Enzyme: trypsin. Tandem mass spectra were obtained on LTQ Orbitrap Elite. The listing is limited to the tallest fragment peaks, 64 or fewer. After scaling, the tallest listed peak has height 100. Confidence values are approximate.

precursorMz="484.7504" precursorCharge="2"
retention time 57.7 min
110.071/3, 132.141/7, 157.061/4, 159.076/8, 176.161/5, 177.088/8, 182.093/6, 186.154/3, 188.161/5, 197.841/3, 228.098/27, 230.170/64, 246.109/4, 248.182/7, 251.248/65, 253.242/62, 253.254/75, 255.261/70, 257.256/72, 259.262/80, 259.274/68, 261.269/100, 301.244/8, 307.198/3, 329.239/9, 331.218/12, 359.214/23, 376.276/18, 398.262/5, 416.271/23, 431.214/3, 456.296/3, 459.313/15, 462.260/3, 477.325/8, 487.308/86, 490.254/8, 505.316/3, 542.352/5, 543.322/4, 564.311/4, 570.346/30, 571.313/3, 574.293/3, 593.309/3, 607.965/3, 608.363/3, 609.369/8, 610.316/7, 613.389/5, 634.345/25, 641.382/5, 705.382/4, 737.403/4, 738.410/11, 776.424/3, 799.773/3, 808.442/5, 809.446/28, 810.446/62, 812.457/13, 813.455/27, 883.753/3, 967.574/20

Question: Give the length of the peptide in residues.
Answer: Its length is 8 residues.

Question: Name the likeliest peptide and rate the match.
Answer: (tmt)-VSAM(ox)ASSA, probability 0.99

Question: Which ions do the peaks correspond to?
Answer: y2 at 177.088, b1 at 329.239, b2 at 416.271, b3 at 487.308, b4 at 634.345, b5 at 705.382, y2-H2O at 159.076, y3-H2O at 246.109, b2-H2O at 398.262, b4-CH4SO at 570.346, b5-CH4SO at 641.382, a1 at 301.244, a3 at 459.313, cleaved tag at 230.170

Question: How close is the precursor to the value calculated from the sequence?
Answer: Expected m/z 484.7496; deviation +1.6 ppm.

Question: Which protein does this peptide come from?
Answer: ZP domain-containing protein (MGAL_10B089244, A0A8B6GJD2), residues 397 to 404.